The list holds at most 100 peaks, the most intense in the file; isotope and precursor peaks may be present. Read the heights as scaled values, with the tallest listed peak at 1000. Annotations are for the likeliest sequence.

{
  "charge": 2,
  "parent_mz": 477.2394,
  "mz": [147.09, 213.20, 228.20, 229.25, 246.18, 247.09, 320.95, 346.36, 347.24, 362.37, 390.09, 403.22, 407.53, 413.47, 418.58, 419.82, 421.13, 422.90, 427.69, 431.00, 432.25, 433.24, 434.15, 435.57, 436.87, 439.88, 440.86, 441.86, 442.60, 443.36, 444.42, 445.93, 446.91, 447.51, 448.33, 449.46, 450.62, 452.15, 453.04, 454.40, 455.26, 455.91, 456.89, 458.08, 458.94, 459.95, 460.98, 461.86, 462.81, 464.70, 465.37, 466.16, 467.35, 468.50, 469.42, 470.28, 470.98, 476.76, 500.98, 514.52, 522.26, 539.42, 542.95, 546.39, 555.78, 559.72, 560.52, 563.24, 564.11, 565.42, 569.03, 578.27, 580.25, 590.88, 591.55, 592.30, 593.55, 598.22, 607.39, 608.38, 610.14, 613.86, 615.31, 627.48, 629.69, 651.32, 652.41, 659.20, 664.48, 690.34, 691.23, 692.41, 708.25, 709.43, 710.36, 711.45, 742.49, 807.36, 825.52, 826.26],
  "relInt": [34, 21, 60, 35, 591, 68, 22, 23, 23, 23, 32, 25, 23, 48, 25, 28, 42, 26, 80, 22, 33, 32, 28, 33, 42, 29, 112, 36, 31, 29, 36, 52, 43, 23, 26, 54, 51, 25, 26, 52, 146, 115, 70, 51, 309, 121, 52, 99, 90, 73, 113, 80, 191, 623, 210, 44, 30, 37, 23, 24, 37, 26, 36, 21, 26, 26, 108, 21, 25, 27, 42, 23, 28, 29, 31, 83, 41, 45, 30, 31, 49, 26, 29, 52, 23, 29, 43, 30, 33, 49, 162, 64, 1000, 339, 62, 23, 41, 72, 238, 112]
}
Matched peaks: y1 at 147.09, y2 at 246.18, prec-H2O²⁺ at 468.50, b5-NH3 at 691.23, b5 at 708.25, b5 iso1 at 709.43, y6 at 825.52
Possible identities:
1. KDWYDVK [about even, 60%]

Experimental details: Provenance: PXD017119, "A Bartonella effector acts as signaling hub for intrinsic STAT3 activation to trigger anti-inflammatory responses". In terms of species, the sample is from Mus musculus. Reduction/alkylation, Lys-C and trypsin digestion, C18 desalting, TiO2 phosphopeptide enrichment, LC-MS/MS on LTQ Orbitrap Elite. Sample conditions: strain: JAWS II; extract: TiO2 phosphopeptide enrichment. Instrument | LTQ Orbitrap Elite. Fragment m/z values are accurate only to about 0.5.